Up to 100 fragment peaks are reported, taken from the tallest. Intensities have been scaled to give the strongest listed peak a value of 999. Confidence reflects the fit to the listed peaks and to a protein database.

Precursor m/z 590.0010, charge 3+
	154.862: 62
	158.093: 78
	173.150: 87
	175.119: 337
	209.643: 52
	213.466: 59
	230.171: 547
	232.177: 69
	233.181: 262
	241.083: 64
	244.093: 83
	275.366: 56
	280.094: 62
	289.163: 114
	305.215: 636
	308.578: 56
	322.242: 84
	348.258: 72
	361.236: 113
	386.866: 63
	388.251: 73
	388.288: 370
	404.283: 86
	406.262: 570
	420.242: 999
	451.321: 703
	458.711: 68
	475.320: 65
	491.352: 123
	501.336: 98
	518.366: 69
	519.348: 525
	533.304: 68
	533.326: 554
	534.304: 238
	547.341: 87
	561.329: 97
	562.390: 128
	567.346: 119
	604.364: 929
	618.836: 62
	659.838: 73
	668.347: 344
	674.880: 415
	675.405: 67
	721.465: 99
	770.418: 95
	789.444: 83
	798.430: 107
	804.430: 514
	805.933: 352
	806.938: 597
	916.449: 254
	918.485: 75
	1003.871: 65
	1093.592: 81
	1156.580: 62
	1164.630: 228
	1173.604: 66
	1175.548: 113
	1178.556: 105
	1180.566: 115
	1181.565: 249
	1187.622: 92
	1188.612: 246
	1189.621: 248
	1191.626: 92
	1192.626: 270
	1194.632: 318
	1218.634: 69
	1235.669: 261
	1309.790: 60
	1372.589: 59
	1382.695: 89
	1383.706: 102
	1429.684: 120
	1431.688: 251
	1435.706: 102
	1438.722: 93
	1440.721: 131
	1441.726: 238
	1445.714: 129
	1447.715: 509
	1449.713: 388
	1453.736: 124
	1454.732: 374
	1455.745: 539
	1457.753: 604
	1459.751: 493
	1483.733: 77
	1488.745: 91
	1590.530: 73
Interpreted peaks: 451.321 is y(1)+ +K(+304.21) | 721.465 is y(3)+ +NR | 361.236 is y(3)++ | 1093.592 is y(6)+ +NEE | 1164.630 is y(7)+ +A | 1235.669 is y(8)+ +A | 674.880 is y(9)++ +I | 420.242 is b(1)+ +(+304.21)-D | 533.326 is b(2)+ +I | 604.364 is b(3)+ +A | 675.405 is b(4)+ +A | 789.444 is b(5)+ +N | 918.485 is b(6)+ +E | 1218.634 is y(8)-NH3+ | 305.215 is tag ion
Possible identities: {"(+304.21)-DIAANEENRK(+304.21)": 0.99}
Elemental formula: C62[13C]14H128N18[15N]4O25 | Calculated monoisotopic mass: 1766.9772 Da | Mass error: +2.2 ppm | Share of listed intensity explained: 27% | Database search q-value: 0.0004 | Order not shown by the fragments: N8-R9

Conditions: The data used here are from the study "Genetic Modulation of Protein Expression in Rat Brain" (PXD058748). Material from Rattus norvegicus was analysed. The proteins were cleaved with trypsin. MS instrument: Orbitrap Fusion | fragmentation: HCD.